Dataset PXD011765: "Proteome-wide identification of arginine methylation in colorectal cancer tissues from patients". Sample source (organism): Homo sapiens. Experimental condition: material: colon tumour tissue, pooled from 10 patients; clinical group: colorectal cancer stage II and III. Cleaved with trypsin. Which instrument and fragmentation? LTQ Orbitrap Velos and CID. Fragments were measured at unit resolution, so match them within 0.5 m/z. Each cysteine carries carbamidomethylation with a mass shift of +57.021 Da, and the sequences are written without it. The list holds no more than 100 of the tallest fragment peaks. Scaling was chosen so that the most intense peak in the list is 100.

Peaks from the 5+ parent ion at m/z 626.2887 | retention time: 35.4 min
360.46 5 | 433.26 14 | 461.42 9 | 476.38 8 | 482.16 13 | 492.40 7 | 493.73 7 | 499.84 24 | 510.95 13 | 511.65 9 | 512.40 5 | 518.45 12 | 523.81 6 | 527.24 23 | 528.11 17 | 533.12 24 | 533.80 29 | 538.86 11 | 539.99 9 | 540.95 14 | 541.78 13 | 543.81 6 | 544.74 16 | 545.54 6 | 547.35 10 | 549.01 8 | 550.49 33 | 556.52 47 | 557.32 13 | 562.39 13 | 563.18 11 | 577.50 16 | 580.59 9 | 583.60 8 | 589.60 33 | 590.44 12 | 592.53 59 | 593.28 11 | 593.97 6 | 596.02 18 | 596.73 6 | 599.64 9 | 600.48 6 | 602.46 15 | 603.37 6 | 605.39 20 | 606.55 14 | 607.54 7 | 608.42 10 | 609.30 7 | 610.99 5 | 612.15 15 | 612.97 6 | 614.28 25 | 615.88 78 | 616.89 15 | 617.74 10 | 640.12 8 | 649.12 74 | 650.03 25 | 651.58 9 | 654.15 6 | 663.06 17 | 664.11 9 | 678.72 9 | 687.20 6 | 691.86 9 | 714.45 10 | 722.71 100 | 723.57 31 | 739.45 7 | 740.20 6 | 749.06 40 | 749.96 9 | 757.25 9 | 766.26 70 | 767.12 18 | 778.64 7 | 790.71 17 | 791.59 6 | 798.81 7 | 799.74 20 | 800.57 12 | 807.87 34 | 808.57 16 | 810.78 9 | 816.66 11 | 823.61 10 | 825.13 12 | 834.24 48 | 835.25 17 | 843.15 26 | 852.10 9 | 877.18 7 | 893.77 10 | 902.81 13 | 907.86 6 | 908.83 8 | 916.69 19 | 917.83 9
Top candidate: HTM(+15.99)HVGR(+14.02)GGDVFGDTSFLSNHGGSSGSTHR (0.90)
Mods: oxidation on M3 and methylation on R7; Molecular formula: C129H195N45O45S; Calculated mass: 3126.4074 Da; Error: -0.1 ppm; Cleavages seen: 6 of 29; Protein match: Cdc42 effector protein 1 (CDC42EP1, Q00587); Residues: 47-76; Order not shown by the fragments: H1-V11, F12-D14, S19-R30
Fragment assignments: 589.60 [b11^2], 592.53 [y12^2], 649.12 [b18^3 or y13^2], 722.71 [y21^3 or y14^2], 749.06 [b14^2], 766.26 [y15^2], 816.66 [y16^2], 843.15 [b16^2], 916.69 [b17^2]